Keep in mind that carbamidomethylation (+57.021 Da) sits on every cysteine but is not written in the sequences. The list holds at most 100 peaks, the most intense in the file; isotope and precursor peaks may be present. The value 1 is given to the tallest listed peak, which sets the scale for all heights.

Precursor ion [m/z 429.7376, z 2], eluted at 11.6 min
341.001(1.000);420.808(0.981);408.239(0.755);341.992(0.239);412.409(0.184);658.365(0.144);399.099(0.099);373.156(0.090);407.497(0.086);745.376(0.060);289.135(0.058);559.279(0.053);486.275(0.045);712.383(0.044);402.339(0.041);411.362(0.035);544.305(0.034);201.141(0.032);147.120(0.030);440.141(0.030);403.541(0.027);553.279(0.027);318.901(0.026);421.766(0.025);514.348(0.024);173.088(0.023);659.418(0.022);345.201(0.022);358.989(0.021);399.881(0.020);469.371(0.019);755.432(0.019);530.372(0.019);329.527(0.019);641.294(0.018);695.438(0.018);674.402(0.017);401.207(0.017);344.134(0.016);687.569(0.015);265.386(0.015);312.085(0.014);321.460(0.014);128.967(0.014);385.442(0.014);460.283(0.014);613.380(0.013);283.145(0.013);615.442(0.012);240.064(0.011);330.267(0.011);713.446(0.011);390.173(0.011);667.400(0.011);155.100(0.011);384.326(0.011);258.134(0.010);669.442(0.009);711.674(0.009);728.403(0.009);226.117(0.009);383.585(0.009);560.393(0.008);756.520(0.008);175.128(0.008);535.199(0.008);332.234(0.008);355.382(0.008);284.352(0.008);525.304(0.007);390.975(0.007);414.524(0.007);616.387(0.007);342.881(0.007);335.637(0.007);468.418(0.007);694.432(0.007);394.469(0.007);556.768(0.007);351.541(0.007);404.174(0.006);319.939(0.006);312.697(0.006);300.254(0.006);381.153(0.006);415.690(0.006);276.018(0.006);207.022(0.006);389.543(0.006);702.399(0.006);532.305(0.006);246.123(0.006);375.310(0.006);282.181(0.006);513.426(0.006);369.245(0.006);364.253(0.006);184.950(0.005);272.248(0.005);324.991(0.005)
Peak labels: 147.120 is y1; 544.305 is y4; 658.365 is y5; 745.376 is y6; 486.275 is b4; 712.383 is b6
Likeliest peptide: LSNK(carb)PEK
Estimated confidence: unlikely
Could also be: LSNKPEK(carb) - unlikely
These differ only in where the modification sits.
Measured neutral mass: 857.461 Da

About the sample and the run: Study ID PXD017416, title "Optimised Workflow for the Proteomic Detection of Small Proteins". The sample material stems from Bacillus subtilis subsp. subtilis str. 168. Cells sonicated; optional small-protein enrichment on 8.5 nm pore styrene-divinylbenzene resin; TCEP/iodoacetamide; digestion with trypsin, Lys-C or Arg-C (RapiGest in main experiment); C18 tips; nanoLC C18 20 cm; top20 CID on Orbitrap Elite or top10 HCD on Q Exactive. Sample conditions: strain: 168 trp+; material: cells; extract: Lys-C digest; method: LTQ Orbitrap Elite, CID. Digested with trypsin. Precursors were fragmented using CID.